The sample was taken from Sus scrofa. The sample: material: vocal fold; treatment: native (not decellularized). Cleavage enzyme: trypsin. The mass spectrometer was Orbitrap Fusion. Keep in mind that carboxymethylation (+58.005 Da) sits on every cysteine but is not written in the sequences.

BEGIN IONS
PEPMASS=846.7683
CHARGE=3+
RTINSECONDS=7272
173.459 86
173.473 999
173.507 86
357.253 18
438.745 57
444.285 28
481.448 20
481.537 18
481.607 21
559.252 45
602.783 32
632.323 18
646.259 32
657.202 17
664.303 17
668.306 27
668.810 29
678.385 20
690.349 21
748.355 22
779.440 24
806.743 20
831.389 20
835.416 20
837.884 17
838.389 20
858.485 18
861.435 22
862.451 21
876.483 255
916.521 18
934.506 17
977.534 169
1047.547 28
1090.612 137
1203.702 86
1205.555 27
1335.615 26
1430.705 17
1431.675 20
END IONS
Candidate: ESVNFLGSQQNMLLTPTSFSPLK
P(correct): 90%
Modifications: none; Molecular formula: C113H180N28O36S; Matched intensity: 36%; Bonds covered: 9 of 22; Precursor neutral mass: 2537.283 Da; Order not shown by the fragments: E1-L6, G7-M12, S18-F19, P21-K23
Marked peaks: 876.483 -> y8, 977.534 -> y9, 1090.612 -> y10, 1203.702 -> y11, 438.745 -> y8++, 559.252 -> b5-H2O, 444.285 -> y4, 1335.615 -> b12, 779.440 -> y7, 690.349 -> b6, 1431.675 -> b13-NH3, 678.385 -> y6, 858.485 -> y8-H2O, 357.253 -> y3